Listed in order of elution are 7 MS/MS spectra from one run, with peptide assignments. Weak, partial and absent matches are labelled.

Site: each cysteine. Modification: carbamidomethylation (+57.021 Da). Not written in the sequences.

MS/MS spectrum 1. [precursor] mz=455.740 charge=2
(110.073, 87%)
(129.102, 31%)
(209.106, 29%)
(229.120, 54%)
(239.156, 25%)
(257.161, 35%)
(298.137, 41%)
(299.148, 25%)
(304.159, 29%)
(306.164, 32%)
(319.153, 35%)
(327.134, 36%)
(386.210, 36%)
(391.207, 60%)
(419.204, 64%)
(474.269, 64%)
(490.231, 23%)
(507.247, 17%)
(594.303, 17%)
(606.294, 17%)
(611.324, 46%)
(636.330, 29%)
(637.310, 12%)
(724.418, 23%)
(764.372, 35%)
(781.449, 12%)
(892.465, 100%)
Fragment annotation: [(110.073, "immonium H"), (419.204, "b4-H2O"), (474.269, "y4"), (391.207, "y7++"), (229.120, "y4-NH3++"), (611.324, "y5"), (386.210, "y3-NH3"), (257.161, "y2-H2O"), (764.372, "b7"), (306.164, "y5++"), (129.102, "y1-H2O"), (209.106, "int. HA"), (636.330, "b6"), (490.231, "b5-H2O"), (724.418, "y6"), (594.303, "y5-NH3"), (781.449, "y7")]
Candidates:
1. EGIHAQQK (confidence 0.95)
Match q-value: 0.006
Observed mass: 909.465 Da

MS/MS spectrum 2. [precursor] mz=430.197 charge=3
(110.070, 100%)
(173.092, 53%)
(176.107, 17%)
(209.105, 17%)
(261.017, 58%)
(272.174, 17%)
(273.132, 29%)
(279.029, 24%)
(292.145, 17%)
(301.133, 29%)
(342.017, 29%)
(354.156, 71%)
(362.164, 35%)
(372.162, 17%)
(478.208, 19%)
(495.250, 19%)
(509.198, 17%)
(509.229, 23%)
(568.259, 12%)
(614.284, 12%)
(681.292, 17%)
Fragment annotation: none made
Candidates: no confident match
Observed mass: 1287.569 Da

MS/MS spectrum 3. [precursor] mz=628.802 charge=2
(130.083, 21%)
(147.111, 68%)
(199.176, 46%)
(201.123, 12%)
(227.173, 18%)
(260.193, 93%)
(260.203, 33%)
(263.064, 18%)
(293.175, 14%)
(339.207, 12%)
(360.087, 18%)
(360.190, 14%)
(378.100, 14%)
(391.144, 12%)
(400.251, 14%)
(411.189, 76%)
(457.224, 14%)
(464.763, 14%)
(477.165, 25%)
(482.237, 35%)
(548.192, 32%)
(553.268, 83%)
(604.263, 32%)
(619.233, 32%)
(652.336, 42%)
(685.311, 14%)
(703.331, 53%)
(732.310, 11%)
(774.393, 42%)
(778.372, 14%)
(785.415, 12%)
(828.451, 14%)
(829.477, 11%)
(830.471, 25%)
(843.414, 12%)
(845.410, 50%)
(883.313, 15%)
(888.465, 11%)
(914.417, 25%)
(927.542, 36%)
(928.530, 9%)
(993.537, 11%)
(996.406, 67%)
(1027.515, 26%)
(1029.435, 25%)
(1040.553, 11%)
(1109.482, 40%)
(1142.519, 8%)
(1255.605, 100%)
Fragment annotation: none made
Candidates: unknown
Observed mass: 1255.589 Da

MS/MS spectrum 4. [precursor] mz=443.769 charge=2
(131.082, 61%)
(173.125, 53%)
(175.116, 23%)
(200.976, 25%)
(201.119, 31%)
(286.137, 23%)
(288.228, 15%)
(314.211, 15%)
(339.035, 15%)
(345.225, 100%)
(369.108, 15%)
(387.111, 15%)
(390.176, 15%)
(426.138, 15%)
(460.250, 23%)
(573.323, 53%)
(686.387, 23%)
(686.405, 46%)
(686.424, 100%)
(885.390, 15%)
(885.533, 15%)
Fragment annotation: [(345.225, "y3"), (686.424, "y6"), (173.125, "a2"), (573.323, "y5"), (201.119, "b2"), (175.116, "y1"), (286.137, "int. LDG"), (460.250, "y4"), (314.211, "b3")]
Candidates:
1. SLLLDGLR (confidence 0.99)
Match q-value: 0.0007
Observed mass: 885.523 Da

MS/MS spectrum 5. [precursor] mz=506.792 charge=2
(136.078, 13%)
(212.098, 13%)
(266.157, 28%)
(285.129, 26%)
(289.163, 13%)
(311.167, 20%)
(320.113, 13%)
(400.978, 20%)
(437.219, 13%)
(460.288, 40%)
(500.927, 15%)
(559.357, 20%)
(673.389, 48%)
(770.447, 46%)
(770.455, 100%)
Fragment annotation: [(770.455, "y7"), (673.389, "y6"), (460.288, "y4"), (311.167, "int. PNV"), (559.357, "y5"), (437.219, "b4-NH3")]
Candidates:
1. [+42.0106]-SIPNVLATR (confidence 0.99)
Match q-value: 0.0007
Observed mass: 1011.569 Da

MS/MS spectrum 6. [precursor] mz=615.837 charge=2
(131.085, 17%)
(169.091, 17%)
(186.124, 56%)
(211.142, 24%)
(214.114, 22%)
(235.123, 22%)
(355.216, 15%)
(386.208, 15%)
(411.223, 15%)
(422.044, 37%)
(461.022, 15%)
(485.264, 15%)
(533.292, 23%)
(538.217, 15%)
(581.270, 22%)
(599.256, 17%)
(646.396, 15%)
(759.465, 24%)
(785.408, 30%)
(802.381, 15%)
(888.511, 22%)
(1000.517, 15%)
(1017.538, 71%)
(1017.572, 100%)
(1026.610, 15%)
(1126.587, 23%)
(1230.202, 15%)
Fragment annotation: [(1017.538, "y9"), (186.124, "a2"), (759.465, "y7"), (533.292, "y5"), (214.114, "b2"), (888.511, "y8"), (485.264, "int. EELL"), (646.396, "y6"), (1000.517, "y9-NH3")]
Candidates:
1. NVEELLDSLAK (confidence 0.90)
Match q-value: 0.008
Observed mass: 1229.659 Da

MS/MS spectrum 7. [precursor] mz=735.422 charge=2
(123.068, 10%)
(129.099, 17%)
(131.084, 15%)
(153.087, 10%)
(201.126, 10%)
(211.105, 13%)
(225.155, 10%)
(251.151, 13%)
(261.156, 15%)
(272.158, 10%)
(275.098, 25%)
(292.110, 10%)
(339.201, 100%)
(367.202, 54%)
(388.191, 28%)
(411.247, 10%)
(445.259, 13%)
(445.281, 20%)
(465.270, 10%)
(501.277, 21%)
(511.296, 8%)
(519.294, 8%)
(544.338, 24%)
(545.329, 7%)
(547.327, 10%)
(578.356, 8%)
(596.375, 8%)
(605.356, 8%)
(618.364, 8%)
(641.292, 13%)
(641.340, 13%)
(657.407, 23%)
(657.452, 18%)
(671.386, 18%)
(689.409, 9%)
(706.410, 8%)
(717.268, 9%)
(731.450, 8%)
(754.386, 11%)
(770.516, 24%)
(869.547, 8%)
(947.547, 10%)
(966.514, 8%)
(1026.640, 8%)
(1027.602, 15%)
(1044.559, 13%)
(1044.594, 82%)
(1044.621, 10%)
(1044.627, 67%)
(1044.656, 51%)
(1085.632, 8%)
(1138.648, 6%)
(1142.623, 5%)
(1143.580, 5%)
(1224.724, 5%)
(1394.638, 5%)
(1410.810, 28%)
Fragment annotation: none made
Candidates: no reliable match
Observed mass: 1468.829 Da

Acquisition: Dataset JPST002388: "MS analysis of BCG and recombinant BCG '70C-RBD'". Conditions of this sample: organism: Mycobacterium bovis BCG; medium: Sauton medium; extract: SDS-PAGE gel band, in-gel trypsin digest. Digestion enzyme: trypsin. MS/MS acquired on TripleTOF 5600.